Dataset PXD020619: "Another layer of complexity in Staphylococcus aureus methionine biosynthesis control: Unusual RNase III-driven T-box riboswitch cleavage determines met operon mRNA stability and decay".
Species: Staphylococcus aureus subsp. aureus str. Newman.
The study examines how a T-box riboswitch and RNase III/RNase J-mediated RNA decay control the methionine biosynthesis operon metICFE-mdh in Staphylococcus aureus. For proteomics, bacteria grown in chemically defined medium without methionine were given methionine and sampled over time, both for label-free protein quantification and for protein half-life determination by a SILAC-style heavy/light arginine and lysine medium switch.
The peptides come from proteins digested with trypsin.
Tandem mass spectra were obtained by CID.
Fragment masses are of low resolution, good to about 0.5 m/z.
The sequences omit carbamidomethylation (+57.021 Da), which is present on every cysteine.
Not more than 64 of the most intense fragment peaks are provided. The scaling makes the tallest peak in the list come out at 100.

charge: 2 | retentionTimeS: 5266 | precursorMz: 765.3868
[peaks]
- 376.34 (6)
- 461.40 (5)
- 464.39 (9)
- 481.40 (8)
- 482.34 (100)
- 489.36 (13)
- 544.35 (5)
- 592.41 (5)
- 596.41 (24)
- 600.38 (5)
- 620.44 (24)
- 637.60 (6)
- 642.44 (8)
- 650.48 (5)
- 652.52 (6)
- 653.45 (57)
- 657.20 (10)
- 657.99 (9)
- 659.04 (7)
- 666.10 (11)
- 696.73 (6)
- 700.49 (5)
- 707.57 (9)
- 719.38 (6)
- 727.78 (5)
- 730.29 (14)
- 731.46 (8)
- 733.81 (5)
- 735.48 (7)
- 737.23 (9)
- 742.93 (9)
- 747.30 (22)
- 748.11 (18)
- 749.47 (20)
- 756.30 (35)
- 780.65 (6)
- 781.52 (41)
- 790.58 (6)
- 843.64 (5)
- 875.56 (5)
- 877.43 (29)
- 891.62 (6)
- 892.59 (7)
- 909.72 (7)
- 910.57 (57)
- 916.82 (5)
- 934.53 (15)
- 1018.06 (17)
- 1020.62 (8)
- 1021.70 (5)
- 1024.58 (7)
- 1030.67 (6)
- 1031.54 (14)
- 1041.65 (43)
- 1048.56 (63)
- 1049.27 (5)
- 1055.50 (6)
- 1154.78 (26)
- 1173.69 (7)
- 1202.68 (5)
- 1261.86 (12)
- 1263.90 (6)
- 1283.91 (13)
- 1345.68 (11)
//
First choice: FVELMEQGNPSLR[+10.0083]
Assignment confidence: near certain, 99%
Modifications: a heavy SILAC label on R13
Elemental formula: C60[13C]6H106N14[15N]4O21S
Mass error: +0.5 ppm
Intensity explained: 68%
From protein: Nucleotide-binding protein NWMN_0733 (NWMN_0733, A6QF73)
Protein positions: 50-62
Protein's organism: Staphylococcus aureus
Measured neutral mass: 1528.759 Da
Stretches of unproven order: F1-V2, P10-L12
Peak identities:
482.34 → y(4)
1048.56 → b(9)
910.57 → y(8)
653.45 → y(6)
1041.65 → y(9)
781.52 → y(7)
756.30 → parent-H2O 2+
877.43 → b(7)
1154.78 → y(10)
620.44 → b(5)
596.41 → y(5)
749.47 → b(6)
934.53 → b(8)
1031.54 → b(9)-NH3
1283.91 → y(11)
489.36 → b(4)
1345.68 → b(12)
464.39 → y(4)-H2O
1020.62 → a(9)
642.44 → y(11) 2+
1024.58 → y(9)-NH3
892.59 → y(8)-H2O
376.34 → b(3)
1030.67 → b(9)-H2O
461.40 → a(4)
592.41 → a(5)